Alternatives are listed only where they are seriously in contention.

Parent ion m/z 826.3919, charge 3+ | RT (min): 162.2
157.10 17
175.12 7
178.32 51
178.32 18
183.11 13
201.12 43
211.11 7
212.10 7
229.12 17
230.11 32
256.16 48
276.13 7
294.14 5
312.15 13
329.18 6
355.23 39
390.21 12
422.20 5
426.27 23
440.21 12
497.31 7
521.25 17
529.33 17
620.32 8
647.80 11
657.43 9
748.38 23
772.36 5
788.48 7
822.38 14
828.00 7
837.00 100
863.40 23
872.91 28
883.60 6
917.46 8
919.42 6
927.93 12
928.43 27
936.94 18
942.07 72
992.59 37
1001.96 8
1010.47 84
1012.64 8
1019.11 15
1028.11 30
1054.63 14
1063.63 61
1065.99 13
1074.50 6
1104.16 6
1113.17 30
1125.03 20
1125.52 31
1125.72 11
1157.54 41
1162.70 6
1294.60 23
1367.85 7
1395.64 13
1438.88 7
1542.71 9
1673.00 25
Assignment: EVTQFQTTFTHFFDQVMGASR (0.99)
Modifications: none; Mass error: +2.3 ppm; Cleavages seen: 16 of 20; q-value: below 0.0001; Observed mass: 2476.154 Da
Ion assignments: y1 175.12, a2 201.12, b2-H2O 211.11, b2 229.12, b3-H2O 312.15, internal VTQ 329.18, y4 390.21, b4-H2O 440.21, y5 521.25, y6 620.32, y11++ 647.80, y7 748.38, y14++ 822.38, y8 863.40, y15++ 872.91, y16-H2O++ 927.93, y16-NH3++ 928.43, y16++ 936.94, y17-NH3++ 1001.96, y9 1010.47, y18-NH3++ 1065.99, y18++ 1074.50, y19++ 1125.03, y19++ 13C 1125.52, y10 1157.54, y11 1294.60, y12 1395.64, y13 1542.71

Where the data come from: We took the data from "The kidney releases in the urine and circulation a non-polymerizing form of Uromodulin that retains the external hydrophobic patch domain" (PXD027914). Conditions of this sample: organism: Homo sapiens; method: Orbitrap Fusion Lumos, trypsin digest, EThcD. Cleaved with trypsin. Fragmentation was carried out by HCD.